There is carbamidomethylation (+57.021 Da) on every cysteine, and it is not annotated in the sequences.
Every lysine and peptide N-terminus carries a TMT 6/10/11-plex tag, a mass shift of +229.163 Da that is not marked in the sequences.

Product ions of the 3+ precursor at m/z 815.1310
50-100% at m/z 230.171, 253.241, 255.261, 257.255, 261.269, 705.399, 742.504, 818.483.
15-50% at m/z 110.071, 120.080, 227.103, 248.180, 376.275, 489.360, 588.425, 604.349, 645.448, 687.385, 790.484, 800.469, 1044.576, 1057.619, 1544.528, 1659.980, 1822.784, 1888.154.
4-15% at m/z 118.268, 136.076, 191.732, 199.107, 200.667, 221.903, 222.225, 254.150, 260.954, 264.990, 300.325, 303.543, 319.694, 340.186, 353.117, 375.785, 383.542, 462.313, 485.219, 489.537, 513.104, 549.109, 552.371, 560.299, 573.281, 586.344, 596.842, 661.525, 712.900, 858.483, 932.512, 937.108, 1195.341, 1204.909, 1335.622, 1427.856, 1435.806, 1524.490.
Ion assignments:
mz,ion
230.171,whole tag
254.150,int PGV
340.186,int IPE
376.275,y1
489.360,y2
586.344,b4-H2O
588.425,y3
604.349,b4
645.448,y4
687.385,b5-H2O
705.399,b5
742.504,y5
790.484,a6
800.469,b6-H2O
818.483,b6
1044.576,b8
1057.619,y8
Best match: STVSTIPEIASASNNPGVLK - very high
Mods: only the fixed ones
Elemental formula: C101[13C]8H185N25[15N]2O35
Calculated mass: 2442.3735 Da
Precursor error: -1.0 ppm
Backbone bonds with an ion: 10 of 19
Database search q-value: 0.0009

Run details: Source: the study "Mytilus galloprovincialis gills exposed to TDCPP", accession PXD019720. Sampled organism(s): Mytilus galloprovincialis. Sample details: run type: fraction series; material: gills; mixed conditions: control, solvent control (acetone) and TDCPP 10 µg/L at 7 and 28 days; extract: high pH reversed-phase peptide fraction; fraction: fraction 6. Protease for the digest: trypsin. MS/MS acquired on LTQ Orbitrap Elite.